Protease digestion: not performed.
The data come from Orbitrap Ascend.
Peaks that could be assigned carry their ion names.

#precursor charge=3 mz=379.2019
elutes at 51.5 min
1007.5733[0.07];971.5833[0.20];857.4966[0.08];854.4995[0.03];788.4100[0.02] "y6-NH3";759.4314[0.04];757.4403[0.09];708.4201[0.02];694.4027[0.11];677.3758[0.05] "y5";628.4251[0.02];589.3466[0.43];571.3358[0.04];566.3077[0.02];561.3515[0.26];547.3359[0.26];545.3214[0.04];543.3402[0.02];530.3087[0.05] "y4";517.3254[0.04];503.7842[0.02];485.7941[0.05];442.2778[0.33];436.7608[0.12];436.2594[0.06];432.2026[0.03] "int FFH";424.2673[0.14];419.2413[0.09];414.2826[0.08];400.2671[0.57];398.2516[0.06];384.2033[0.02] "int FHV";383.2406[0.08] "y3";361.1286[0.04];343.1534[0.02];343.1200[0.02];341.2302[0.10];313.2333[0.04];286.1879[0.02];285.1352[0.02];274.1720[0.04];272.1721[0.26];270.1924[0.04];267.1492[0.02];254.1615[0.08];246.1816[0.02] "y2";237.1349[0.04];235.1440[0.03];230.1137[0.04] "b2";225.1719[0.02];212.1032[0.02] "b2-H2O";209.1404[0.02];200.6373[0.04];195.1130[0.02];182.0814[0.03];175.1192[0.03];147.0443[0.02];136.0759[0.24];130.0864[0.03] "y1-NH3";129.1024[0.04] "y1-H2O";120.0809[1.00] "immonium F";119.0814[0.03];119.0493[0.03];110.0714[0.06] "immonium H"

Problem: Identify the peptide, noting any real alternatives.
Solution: TQTQFFHVK
Probability: 0.99
Alternatives: none
Apparently also in the isolation window: RLATFFPRK [z=3] - b2 270.1924, b3 341.2302, y3 400.2671, b4 442.2778, y4 547.3359, b5 589.3466, y5 694.4027